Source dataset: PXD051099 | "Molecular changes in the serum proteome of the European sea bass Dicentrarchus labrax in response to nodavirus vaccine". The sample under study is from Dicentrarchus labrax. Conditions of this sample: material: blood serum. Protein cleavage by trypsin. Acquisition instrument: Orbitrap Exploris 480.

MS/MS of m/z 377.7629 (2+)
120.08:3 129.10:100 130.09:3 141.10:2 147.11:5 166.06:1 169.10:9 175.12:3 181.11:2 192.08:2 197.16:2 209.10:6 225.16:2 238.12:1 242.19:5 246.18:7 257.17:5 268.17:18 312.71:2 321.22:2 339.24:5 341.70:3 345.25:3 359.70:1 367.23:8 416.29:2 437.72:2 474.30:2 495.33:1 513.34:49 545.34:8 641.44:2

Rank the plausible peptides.
LKPAVVK
Est. probability: 99%

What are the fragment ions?
129.10 = y1-18 | 130.09 = y1-17 | 147.11 = y1 | 225.16 = b2-17 | 242.19 = b2 | 246.18 = y2 | 257.17 = y5^2 | 268.17 = int. PAV | 312.71 = y6-17^2 | 321.22 = y6^2 | 339.24 = b3 | 345.25 = y3 | 367.23 = int. PAVV | 416.29 = y4 | 513.34 = y5 | 641.44 = y6